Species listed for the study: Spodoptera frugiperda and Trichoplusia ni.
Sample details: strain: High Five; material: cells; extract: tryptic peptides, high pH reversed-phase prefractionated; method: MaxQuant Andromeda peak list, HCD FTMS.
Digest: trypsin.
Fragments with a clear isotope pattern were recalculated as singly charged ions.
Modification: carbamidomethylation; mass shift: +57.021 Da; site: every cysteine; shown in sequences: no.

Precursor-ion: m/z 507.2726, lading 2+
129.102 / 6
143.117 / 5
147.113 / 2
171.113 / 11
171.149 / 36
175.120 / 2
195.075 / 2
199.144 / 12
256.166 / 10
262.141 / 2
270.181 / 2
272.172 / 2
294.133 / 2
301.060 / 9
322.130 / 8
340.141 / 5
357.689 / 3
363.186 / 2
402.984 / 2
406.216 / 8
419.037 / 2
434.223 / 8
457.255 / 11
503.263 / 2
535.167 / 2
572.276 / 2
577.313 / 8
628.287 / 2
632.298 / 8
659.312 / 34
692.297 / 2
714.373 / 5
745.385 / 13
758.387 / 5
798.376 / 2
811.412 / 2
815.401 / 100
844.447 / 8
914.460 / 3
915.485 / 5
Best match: VVGVSDNAPR [near certain]
PTMs: none | Molecular formula: C42H72N14O15 | Precursor error: +0.5 ppm | Intensity explained: 62% | Cleavages seen: 8 of 9 | From protein: E3 ubiquitin-protein ligase (LOC113497797, A0A7E5VYB1) | Species: Trichoplusia ni | Observed mass: 1012.531 Da | Stretches of unproven order: N7-A8
Fragment assignments:
129.102 / 6 = n/a
143.117 / 5 = n/a
147.113 / 2 = n/a
171.113 / 11 = n/a
171.149 / 36 = a2
175.120 / 2 = y1
195.075 / 2 = n/a
199.144 / 12 = b2
256.166 / 10 = b3
262.141 / 2 = n/a
270.181 / 2 = n/a
272.172 / 2 = y2
294.133 / 2 = n/a
301.060 / 9 = n/a
322.130 / 8 = n/a
340.141 / 5 = n/a
357.689 / 3 = n/a
363.186 / 2 = n/a
402.984 / 2 = n/a
406.216 / 8 = n/a
419.037 / 2 = n/a
434.223 / 8 = n/a
457.255 / 11 = y4
503.263 / 2 = n/a
535.167 / 2 = n/a
572.276 / 2 = y5
577.313 / 8 = n/a
628.287 / 2 = n/a
632.298 / 8 = n/a
659.312 / 34 = y6
692.297 / 2 = n/a
714.373 / 5 = n/a
745.385 / 13 = n/a
758.387 / 5 = y7
798.376 / 2 = y8-NH3
811.412 / 2 = n/a
815.401 / 100 = y8
844.447 / 8 = n/a
914.460 / 3 = y9
915.485 / 5 = n/a